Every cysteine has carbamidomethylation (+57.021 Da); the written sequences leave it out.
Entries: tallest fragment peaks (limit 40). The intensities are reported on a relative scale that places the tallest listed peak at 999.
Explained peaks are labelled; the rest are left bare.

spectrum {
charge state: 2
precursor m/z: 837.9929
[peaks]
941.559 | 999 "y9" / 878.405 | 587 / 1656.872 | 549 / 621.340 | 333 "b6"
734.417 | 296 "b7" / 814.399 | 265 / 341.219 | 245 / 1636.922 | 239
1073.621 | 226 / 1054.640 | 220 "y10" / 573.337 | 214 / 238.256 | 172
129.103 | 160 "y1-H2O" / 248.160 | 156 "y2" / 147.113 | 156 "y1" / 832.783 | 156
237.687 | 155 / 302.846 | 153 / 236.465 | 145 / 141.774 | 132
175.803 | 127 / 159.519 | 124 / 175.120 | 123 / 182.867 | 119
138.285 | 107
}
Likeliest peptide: VVGIDHIPELVALATK
How sure: highly likely
Mods: none | Molecular formula: C77H131N19O22 | Calculated monoisotopic mass: 1673.9716 Da | Precursor error: -0.2 ppm | Precursor neutral mass: 1673.971 Da | Residues whose order the peaks leave open: V1-H6, P8-A14

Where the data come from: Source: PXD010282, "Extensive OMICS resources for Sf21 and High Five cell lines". The study's record names Spodoptera frugiperda and Trichoplusia ni. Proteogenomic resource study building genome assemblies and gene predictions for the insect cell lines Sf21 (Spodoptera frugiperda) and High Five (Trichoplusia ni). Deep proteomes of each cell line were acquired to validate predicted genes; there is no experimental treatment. The sample: strain: High Five; material: cells; extract: tryptic peptides, high pH reversed-phase prefractionated; method: MaxQuant Andromeda peak list, HCD FTMS. The protein sample was treated with trypsin for digestion. Fragment m/z values are singly charged equivalents where a charge could be assigned, and as recorded otherwise.